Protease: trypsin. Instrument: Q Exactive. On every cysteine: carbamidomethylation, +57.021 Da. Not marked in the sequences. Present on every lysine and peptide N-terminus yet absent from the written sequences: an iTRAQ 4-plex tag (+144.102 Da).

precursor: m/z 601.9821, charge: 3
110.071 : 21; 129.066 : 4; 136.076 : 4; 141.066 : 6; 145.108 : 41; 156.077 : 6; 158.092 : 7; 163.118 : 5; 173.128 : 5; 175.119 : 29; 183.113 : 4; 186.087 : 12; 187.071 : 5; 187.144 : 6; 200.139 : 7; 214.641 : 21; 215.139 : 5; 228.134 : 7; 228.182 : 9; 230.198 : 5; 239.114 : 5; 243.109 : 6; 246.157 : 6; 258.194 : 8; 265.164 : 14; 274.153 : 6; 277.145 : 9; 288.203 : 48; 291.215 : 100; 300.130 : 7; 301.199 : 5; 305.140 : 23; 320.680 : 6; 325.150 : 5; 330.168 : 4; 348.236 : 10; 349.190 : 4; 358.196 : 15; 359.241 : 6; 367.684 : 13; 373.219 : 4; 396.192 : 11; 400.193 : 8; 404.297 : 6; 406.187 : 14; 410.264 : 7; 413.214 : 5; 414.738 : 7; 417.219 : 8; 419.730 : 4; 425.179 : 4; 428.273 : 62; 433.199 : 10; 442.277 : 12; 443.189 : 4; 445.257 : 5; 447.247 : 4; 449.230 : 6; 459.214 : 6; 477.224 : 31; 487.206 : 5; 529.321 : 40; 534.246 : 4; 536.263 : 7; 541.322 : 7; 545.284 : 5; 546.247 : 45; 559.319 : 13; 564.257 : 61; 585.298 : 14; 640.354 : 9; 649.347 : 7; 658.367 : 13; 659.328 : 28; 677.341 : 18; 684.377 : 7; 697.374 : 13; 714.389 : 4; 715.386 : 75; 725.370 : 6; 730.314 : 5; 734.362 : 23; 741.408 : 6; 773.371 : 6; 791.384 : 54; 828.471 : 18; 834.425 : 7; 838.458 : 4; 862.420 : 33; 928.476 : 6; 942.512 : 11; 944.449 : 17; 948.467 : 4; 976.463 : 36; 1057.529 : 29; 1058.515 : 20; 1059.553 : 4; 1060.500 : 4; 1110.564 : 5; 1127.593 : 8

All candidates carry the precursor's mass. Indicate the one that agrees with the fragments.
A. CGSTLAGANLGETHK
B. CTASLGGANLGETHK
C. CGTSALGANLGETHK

B, which is CTASLGGANLGETHK.

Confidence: confident
Peak assignments: y1 (291.22); y2 (428.27); y2++ (214.64); y3 (529.32); y3++ (265.16); y4 (658.37); y5 (715.39); y5++ (358.20); y6 (828.47); y6++ (414.74); y7 (942.51); y10 (1127.59); b1 (305.14); b2 (406.19); b3 (477.22); b4 (564.26); b5 (677.34); b6 (734.36); b7 (791.38); b8 (862.42); b9 (976.46); y2-H2O (410.26); y4-H2O (640.35); y4-H2O++ (320.68); y5-H2O (697.37); y5-H2O++ (349.19); y10-NH3 (1110.56); b3-H2O (459.21); b4-H2O (546.25); b5-H2O (659.33); b7-H2O (773.37); a1 (277.15); a3 (449.23); a4 (536.26); a5 (649.35); a8 (834.43); a9 (948.47); int GA (129.07); int AN-CO (158.09); int AN (186.09); int GE (187.07); int NL-CO (200.14); int NL (228.13); int TH (239.11); int GAN (243.11); int GGAN (300.13); int GETH (425.18); imm. H (110.07); tag ion (145.11)